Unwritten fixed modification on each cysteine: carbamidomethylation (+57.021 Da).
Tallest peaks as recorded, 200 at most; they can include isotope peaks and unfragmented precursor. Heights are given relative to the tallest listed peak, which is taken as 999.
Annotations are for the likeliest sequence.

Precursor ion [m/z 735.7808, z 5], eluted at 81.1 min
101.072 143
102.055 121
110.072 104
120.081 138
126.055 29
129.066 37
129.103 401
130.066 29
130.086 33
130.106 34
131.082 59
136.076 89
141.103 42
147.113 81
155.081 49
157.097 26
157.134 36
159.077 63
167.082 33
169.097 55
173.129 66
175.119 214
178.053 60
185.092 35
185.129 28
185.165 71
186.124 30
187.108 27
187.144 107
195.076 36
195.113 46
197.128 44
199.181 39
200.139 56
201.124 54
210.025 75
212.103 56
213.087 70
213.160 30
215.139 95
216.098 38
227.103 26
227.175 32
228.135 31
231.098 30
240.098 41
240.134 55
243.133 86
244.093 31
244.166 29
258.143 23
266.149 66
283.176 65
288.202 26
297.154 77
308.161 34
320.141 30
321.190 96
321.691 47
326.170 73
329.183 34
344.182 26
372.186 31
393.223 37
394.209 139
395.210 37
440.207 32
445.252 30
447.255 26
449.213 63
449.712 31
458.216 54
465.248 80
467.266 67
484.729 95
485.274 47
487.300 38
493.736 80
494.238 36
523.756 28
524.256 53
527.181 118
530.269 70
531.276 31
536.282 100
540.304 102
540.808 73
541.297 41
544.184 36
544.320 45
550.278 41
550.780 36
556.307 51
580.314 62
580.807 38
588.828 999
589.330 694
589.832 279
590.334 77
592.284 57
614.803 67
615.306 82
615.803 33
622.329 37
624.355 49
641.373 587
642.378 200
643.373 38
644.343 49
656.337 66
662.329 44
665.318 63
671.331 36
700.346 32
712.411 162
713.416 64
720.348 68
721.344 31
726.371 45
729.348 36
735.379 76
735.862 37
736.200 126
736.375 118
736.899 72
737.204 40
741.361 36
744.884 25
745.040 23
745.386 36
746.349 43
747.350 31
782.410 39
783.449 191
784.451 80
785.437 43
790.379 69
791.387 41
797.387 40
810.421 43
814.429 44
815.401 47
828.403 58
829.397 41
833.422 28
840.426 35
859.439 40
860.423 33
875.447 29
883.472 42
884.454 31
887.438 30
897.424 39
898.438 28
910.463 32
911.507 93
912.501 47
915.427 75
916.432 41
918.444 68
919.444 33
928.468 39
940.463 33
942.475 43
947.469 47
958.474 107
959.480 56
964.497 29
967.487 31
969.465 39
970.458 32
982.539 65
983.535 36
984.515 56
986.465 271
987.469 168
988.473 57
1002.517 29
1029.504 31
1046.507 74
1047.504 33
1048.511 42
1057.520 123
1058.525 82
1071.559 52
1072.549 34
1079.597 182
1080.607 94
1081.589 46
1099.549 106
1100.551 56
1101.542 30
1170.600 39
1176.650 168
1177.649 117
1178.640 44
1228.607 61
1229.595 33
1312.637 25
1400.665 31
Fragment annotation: Imm-Q 101.072 | Imm-E 102.055 | a2 131.082 | internal PA-CO 141.103 | internal PG 155.081 | internal PS-CO 157.097 | internal AL-CO 157.134 | b2 159.077 | internal PS-H2O 167.082 | internal PA 169.097 | internal SL-CO 173.129 | y1 175.119 | internal PS 185.092 | internal AL 185.129 | internal TL-CO 187.144 | internal PP 195.113 | internal TL-H2O 197.128 | internal SL 201.124 | internal PN 212.103 | internal ET-H2O 213.087 | internal TL 215.139 | internal SQ 216.098 | internal EP 227.103 | internal LGG 228.135 | internal ET 231.098 | internal AAP 240.134 | internal LE 243.133 | internal GGE 244.093 | internal EK 258.143 | internal PPA 266.149 | internal PAQ 297.154 | y6(2+) 321.190 | y6(2+) isotope 321.691 | internal LET-H2O 326.170 | internal TLGG 329.183 | internal LET 344.182 | internal GGEK 372.186 | internal PPAQ 394.209 | internal PPAQ isotope 395.210 | y9-H2O(2+) 447.255 | b9-H2O(2+) 449.213 | b9-H2O(2+) isotope 449.712 | b9(2+) 458.216 | internal PPAQA 465.248 | b10-H2O(2+) 484.729 | y4 487.300 | b10(2+) 493.736 | b10(2+) isotope 494.238 | b5 530.269 | b5 isotope 531.276 | internal PPAQAA 536.282 | y11(2+) 540.304 | y11(2+) isotope 540.808 | y5 544.320 | b11(2+) 550.278 | b11(2+) isotope 550.780 | y12-NH3(2+) 580.314 | y12(2+) 588.828 | y12(2+) isotope 589.330 | y12(2+) 2nd isotope 589.832 | y12(2+) 3rd isotope 590.334 | b12(2+) 614.803 | b12(2+) isotope 615.306 | b12(2+) 2nd isotope 615.803 | y6 641.373 | y6 isotope 642.378 | y13-H2O(2+) 644.343 | b13(2+) 665.318 | y7 712.411 | y7 isotope 713.416 | b7 741.361 | y8 783.449 | y8 isotope 784.451 | b8 828.403 | a9 887.438 | b9-H2O 897.424 | y9 911.507 | b9 915.427 | b9 isotope 916.432 | a10 958.474 | a10 isotope 959.480 | y10 982.539 | y10 isotope 983.535 | b10 986.465 | b10 isotope 987.469 | b10 2nd isotope 988.473 | b21-NH3(2+) 1048.511 | a11 1071.559 | y11 1079.597 | y11 isotope 1080.607 | b11 1099.549 | b11 isotope 1100.551 | y12 1176.650 | y12 isotope 1177.649
Interpretation: ASQSRPNSSALETLGGEKLAN[+0.9840]GSLEPPAQAAPGPSKR
Certainty: fairly confident
Mods: deamidation on N21 | Formula: C154H256N48O56 | Monoisotopic mass: 3673.8660 Da | Error: +0.4 ppm | Bonds covered: 19 of 36 | From protein: Serine/threonine-protein kinase 10 (STK10, O94804) | Position in protein: 447-483 | Organism: Homo sapiens | Measured neutral mass: 3673.868 Da | Order not shown by the fragments: A1-S2, Q3-R5, P6-N7, L14-E25, P34-K36

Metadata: The sample was prepared from Homo sapiens. Conditions of this sample: material: peripheral blood mononuclear cells; treatment: untreated control; extract: nuclear proteins; method: Q Exactive LC-MS/MS. Digestion protease: trypsin. Peptide fragmentation: HCD.